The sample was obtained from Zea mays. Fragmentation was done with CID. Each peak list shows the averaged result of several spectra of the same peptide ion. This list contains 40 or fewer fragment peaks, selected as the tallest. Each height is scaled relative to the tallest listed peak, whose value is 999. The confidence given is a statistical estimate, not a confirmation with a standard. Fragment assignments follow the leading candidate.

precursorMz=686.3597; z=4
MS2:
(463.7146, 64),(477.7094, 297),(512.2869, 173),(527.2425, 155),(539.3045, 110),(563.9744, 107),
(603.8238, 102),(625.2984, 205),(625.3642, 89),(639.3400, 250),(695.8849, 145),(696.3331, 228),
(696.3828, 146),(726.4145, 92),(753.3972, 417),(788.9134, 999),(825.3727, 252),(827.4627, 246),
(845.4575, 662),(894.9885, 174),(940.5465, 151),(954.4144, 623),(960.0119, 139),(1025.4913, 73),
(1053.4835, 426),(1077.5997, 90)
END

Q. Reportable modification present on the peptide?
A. No modification to report.

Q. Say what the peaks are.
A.
b8++ 477.7094
y4+ 512.2869
b9++ 527.2425
y9++ 539.3045
y15+++ 563.9744
y10++ 603.8238
b5+ 625.2984
y5+ 625.3642
y11++ 639.3400
y12++ 695.8849
b6+ 696.3331
y12++ 13C 696.3828
y6+ 726.4145
y13++ 753.3972
y14++ 788.9134
b7+ 825.3727
y7+ 827.4627
y15++ 845.4575
y16++ 894.9885
y8+ 940.5465
b8+ 954.4144
a9+ 1025.4913
b9+ 1053.4835
y9+ 1077.5997

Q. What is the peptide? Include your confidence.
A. DQRPQAEEVIADIAEHLTTIHLSR
P(correct): 99%

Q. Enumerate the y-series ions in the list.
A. y4, y5, y6, y7, y8, y9, y10, y11, y12, y13, y14, y15 and y16.